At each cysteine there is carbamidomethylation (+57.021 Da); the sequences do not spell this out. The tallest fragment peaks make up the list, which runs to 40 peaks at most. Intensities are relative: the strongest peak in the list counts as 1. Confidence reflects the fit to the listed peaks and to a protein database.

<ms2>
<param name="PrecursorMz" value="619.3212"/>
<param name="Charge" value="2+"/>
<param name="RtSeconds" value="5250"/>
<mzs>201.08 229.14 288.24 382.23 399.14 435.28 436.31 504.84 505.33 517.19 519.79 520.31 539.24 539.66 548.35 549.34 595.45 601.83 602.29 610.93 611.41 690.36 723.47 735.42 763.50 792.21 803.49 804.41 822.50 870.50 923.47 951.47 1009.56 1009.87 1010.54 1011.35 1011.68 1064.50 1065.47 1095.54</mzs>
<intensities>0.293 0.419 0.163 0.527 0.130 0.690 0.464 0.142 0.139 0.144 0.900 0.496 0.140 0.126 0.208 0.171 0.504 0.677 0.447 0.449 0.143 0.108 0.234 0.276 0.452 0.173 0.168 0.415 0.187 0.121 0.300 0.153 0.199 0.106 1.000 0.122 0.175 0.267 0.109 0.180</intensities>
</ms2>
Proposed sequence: DISTSDAIFIR (90%)
Modified residues: none; Molecular formula: C54H88N14O19; Theoretical neutral mass: 1236.6350 Da; Explained intensity: 21%; Organism: Prymnesium parvum; Residues the ladder does not order: D1-I2, S3-A7, F9-R11
Identified fragments:
- 201.08: a2
- 229.14: b2
- 288.24: y2 or a3
- 399.14: b4-H2O
- 435.28: y3
- 505.33: y9²⁺
- 548.35: y4
- 690.36: b7
- 803.49: b8 or y7-H2O
- 1009.56: y9

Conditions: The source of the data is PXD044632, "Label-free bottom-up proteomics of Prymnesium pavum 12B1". Species of origin: Prymnesium parvum. Sample details: strain: 12B1; material: lyophilized cell pellet; extract: tryptic peptides (urea/SDS lysate). Protein cleavage by trypsin. These are CID spectra acquired on Orbitrap Fusion. Fragment m/z values are accurate only to about 0.5.